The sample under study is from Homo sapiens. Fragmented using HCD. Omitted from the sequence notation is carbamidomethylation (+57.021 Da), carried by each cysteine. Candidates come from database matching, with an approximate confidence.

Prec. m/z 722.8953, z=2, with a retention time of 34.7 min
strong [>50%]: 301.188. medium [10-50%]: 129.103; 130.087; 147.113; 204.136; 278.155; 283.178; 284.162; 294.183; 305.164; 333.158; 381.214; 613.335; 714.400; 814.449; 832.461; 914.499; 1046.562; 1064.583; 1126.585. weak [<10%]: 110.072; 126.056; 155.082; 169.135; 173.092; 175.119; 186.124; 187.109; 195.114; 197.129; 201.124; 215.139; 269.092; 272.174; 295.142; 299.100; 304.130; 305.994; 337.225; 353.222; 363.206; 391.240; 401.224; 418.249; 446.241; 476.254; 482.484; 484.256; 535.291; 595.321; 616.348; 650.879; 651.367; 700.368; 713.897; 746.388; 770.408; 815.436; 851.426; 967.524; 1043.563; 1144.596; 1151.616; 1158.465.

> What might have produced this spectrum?
PPVSPGPLSPGGTPGK
Probability correct: 0.99

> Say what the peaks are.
{"y1": 147.113, "y2": 204.136, "y3": 301.188, "y7": 613.335, "y8": 700.368, "y11": 967.524, "y12": 1064.583, "y13": 1151.616, "b2": 195.114, "b3": 294.183, "b4": 381.214, "b6": 535.291, "b9": 832.461, "b12": 1043.563, "b13": 1144.596, "y1-H2O": 129.103, "y1-NH3": 130.087, "y2-H2O": 186.124, "y2-NH3": 187.109, "y3-H2O": 283.178, "y3-NH3": 284.162, "y7-H2O": 595.321, "y12-H2O": 1046.562, "b4-H2O": 363.206, "b9-H2O": 814.449, "b13-H2O": 1126.585, "a4": 353.222, "p-H2O^2": 713.897, "internal PG": 155.082, "internal PV-CO": 169.135, "internal PV": 197.129, "internal LS": 201.124}